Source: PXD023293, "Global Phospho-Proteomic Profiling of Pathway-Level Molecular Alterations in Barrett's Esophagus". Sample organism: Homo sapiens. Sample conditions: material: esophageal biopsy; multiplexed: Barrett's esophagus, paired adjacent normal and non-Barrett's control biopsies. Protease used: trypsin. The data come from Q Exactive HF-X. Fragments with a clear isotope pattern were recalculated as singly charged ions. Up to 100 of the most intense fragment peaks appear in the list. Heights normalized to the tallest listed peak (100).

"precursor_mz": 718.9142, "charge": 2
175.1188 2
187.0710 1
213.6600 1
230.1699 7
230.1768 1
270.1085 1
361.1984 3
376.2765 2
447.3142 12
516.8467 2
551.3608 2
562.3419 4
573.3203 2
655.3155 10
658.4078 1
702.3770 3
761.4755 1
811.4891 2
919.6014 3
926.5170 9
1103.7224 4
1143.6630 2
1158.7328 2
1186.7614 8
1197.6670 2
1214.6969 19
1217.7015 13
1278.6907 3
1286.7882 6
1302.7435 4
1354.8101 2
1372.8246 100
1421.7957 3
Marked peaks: 376.2765: y1, 447.3142: y2, 562.3419: y3, 919.6014: y4, 516.8467: y5++, 1103.7224: y6, 187.0710: b2, 1186.7614: y7-CH4SO, 270.1085: b3-CH4SO, 811.4891: b6-CH4SO, 926.5170: b7-CH4SO, 230.1699: whole tag
Call: GEM[+15.9949]ALK[+229.1629]DAK[+229.1629] (0.90)
Modified residues: oxidation on M3, a TMT 6/10/11-plex tag on K6 and a TMT 6/10/11-plex tag on K9 | Molecular formula: C56[13C]8H111N13[15N]2O19S | Monoisotopic mass: 1435.8110 Da | Error: +1.9 ppm | Matched intensity: 24% | Bond coverage: 7 of 8 | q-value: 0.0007 | Precursor neutral mass: 1435.814 Da